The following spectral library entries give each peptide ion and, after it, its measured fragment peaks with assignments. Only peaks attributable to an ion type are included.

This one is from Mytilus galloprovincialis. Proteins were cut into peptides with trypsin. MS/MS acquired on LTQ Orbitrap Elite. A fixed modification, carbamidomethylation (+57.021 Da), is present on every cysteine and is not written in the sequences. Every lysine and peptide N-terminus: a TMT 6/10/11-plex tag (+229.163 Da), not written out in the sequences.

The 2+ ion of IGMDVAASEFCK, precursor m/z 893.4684
230.170 100 tag ion
304.096 5 int GMD
315.259 26 a1
343.255 11 b1
376.275 13 y1
400.274 7 b2
536.307 14 y2
646.342 64 b4
683.374 10 y3
745.413 17 b5
812.420 6 y4
816.446 23 b6
887.477 4 b7
899.446 8 y5
970.486 7 y6
974.505 4 b8
1041.524 9 y7
1103.556 8 b9
Confidence in the match: confident, 99%